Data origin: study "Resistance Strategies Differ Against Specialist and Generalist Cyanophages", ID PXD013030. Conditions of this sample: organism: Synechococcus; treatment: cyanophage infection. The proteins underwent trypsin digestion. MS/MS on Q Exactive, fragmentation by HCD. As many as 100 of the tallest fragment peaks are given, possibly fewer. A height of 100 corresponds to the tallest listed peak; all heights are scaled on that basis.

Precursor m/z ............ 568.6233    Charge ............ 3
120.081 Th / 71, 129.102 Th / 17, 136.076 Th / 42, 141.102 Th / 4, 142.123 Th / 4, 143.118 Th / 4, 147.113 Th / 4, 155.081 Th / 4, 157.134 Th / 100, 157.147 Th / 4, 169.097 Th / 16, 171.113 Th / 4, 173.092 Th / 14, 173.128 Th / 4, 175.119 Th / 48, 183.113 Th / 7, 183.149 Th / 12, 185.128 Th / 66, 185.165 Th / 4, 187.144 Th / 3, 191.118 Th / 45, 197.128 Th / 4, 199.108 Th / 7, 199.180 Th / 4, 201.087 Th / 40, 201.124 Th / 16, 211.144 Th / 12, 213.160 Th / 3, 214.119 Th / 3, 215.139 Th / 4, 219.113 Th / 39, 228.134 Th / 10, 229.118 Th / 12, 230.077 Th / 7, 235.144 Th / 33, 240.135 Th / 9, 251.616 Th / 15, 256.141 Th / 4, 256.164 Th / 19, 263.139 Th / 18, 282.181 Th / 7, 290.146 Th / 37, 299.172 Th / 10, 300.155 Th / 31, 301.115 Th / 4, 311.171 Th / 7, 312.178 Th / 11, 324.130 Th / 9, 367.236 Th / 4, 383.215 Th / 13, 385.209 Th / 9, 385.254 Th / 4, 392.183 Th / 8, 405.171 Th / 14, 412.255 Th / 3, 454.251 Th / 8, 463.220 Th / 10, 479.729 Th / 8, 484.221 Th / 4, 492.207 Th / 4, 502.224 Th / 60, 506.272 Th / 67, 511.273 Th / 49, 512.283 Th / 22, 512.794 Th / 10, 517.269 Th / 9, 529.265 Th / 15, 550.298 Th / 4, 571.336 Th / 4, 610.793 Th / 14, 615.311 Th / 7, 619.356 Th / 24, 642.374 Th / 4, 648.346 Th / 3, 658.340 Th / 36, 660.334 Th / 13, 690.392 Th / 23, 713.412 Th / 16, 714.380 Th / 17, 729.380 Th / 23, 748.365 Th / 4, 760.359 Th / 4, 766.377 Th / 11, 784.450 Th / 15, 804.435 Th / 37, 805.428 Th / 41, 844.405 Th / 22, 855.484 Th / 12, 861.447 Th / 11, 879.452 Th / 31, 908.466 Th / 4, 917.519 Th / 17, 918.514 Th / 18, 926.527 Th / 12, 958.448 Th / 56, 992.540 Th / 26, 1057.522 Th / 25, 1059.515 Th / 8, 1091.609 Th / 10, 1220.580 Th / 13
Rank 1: ALAEVYVNDAFGAAHR - very strong
Mods: none
Elemental formula: C76H114N22O23
Monoisotopic mass: 1702.8427 Da
Mass error: +3.1 ppm
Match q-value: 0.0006
Cleavage: one end was not made by the enzyme
Residues whose order the peaks leave open: A1-L2
Annotated peaks: 157.134 is a2, 120.081 is Imm-F, 185.128 is b2, 958.448 is y9, 511.273 is y5, 175.119 is y1, 136.076 is Imm-Y, 201.087 is int(AE), 219.113 is y4-NH3++, 658.340 is y6, 235.144 is int(VY-CO), 300.155 is int(AEV), 1057.522 is y10, 729.380 is y7, 844.405 is y8, 512.283 is y5 isotope, 256.164 is b3, 263.139 is int(VY), 201.124 is int(EV-CO), 529.265 is y10++, 610.793 is y11++, 173.092 is int(AE-CO), 1220.580 is y11, 660.334 is y12++, 383.215 is y3, 229.118 is int(EV), 312.178 is y2, 463.220 is int(AEVY), 385.209 is b4, 454.251 is y4, 479.729 is y9++, 392.183 is int(EVY), 230.077 is int(ND), 492.207 is int(YVND), 760.359 is y14++, 301.115 is int(NDA), 256.141 is y5++, 214.119 is int(VN)